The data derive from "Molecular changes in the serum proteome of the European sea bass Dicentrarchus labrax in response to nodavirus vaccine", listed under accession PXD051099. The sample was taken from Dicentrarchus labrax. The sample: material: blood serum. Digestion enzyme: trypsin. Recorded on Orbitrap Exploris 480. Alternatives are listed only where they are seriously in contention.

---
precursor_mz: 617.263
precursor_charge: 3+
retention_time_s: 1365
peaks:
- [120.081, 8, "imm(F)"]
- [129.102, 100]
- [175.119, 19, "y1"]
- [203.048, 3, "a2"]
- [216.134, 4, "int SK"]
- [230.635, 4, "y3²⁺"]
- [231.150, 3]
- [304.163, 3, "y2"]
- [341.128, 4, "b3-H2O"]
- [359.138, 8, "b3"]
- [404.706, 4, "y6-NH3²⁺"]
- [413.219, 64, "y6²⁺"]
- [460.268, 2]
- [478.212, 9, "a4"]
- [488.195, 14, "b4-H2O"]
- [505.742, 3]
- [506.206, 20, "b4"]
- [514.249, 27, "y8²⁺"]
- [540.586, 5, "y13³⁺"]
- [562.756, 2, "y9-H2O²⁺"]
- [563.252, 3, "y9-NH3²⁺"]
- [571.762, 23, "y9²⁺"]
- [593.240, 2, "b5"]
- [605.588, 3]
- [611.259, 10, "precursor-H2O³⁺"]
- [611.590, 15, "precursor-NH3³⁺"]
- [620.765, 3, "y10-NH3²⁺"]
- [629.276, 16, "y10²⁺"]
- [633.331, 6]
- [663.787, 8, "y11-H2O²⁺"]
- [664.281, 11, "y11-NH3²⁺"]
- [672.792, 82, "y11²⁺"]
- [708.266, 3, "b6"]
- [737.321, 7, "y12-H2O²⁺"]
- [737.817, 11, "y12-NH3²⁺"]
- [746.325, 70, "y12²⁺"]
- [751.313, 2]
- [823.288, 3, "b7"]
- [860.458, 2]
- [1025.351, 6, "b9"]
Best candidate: C[Pyro-carbamidomethyl]SKFSDDSDHVERER (prob. 0.70) / another sequence or form (prob. 0.30)